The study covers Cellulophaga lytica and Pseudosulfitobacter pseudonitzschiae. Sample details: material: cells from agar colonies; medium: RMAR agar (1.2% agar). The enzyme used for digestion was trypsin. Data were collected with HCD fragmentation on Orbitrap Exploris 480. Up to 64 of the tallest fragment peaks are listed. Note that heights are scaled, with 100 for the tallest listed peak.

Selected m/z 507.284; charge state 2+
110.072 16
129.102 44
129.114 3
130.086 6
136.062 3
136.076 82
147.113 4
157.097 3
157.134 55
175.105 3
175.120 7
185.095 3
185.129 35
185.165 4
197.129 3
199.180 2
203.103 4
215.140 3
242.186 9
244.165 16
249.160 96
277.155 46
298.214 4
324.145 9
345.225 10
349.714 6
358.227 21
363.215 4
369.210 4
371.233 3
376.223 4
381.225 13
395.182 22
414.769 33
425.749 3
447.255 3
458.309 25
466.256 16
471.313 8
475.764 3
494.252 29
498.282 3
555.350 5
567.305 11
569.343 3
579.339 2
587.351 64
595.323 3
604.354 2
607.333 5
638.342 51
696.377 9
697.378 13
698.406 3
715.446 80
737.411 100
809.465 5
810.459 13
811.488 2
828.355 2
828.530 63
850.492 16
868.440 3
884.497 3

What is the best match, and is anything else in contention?
YLVAWHPK (0.99)

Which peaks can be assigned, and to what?
147.113: y1
244.165: y2
381.225: y3
567.305: y4
638.342: y5
737.411: y6
369.210: y6^2
850.492: y7
425.749: y7^2
277.155: b2
376.223: b3
129.102: y1-H2O
130.086: y1-NH3
363.215: y3-H2O
249.160: a2
498.282: prec-H2O^2
324.145: internal WH
395.182: internal AWH
494.252: internal VAWH
110.072: imm H
136.076: imm Y
Likely co-fragmented peptide: AIIKELGIR, charge 2, m/z 506.83; its peaks: y1 175.120, b2 185.129, b3 298.214, y3 345.225, y4 458.309, b5 555.350, y5 587.351, y6 715.446, y7 828.530